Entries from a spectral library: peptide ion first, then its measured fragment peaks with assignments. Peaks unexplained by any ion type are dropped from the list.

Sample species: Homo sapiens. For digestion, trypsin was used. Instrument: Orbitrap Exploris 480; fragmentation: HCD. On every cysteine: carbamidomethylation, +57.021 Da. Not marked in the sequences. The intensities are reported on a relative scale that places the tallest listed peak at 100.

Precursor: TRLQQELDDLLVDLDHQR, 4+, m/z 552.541
201.124 | 28 = int LD-CO,
227.175 | 13 = int LL,
229.118 | 20 = int LD,
250.154 | 18 = b4++,
258.156 | 19 = b2+,
303.178 | 16 = y2+,
305.670 | 14 = b5-NH3++,
314.183 | 26 = b5++,
334.678 | 17 = y5++,
344.145 | 61 = int LDD,
371.241 | 21 = b3+,
378.703 | 23 = b6++,
440.237 | 24 = y3+,
441.725 | 52 = y7++,
498.268 | 71 = y8++,
499.298 | 55 = b4+,
554.807 | 15 = y9++,
612.323 | 36 = y10++,
627.358 | 40 = b5+,
668.348 | 32 = y5+,
669.836 | 67 = y11++,
726.378 | 25 = y12++,
756.402 | 66 = b6+,
783.375 | 100 = y6+,
882.442 | 78 = y7+,
995.526 | 35 = y8+
Match confidence: 99%

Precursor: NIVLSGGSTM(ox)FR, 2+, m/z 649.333
120.081 | 5 = imm(F),
173.129 | 5 = int LS-CO,
175.119 | 7 = y1+,
183.113 | 5 = int LS-H2O,
185.165 | 10 = int IV-CO,
200.139 | 100 = a2+,
201.124 | 7 = int LS,
213.160 | 9 = int IV,
228.134 | 84 = b2+,
267.117 | 5 = int M(ox)F-CO,
295.111 | 3 = int M(ox)F,
299.208 | 4 = a3+,
300.192 | 3 = int VLS,
310.176 | 4 = b3-NH3+,
327.203 | 56 = b3+,
440.287 | 5 = b4+,
486.235 | 3 = y9++,
526.763 | 5 = y10-H2O++,
527.318 | 3 = b5+,
657.303 | 3 = y5+,
707.346 | 14 = y7-CH4SO+,
714.324 | 11 = y6+,
771.345 | 31 = y7+,
794.379 | 27 = y8-CH4SO+,
840.368 | 4 = y8-H2O+,
858.377 | 68 = y8+,
907.463 | 32 = y9-CH4SO+,
971.461 | 74 = y9+,
1006.532 | 16 = y10-CH4SO+,
1070.530 | 50 = y10+
Match confidence: 99%